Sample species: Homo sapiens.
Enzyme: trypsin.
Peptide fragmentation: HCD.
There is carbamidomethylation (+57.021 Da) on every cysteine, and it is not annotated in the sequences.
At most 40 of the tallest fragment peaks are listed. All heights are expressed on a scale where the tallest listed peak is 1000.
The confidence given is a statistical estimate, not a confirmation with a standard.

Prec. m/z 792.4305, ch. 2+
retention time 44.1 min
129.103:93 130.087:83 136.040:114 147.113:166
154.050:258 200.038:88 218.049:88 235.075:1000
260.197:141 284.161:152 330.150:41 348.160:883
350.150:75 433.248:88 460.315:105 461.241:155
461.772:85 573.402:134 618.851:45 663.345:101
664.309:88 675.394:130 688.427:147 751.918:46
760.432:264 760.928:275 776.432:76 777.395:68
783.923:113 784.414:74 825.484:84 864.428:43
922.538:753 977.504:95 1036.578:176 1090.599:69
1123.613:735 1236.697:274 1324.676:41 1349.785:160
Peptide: SM[Oxidation]LLSNPHDLSLLK - 0.99
PTMs: oxidation on M2; Molecular formula: C69H118N18O22S; Monoisotopic mass: 1582.8389 Da; Taxon: Homo sapiens; Order taken from the database: S1-M2, S11-L12
Fragment matches: 235.075 (b2), 348.160 (b3), 922.538 (y8), 1123.613 (y10), 760.928 (p-CH4SO^2 M+1), 1236.697 (y11), 760.432 (p-CH4SO^2), 1036.578 (y9), 147.113 (y1), 1349.785 (y12), 461.241 (b4), 284.161 (b3-CH4SO), 688.427 (y6), 260.197 (y2), 573.402 (y5), 675.394 (y12^2), 460.315 (y4), 663.345 (int. PHDLSL), 129.103 (y1-H2O), 433.248 (a4), 461.772 (y8^2), 825.484 (y7), 130.087 (y1-NH3), 618.851 (y11^2), 330.150 (b3-H2O)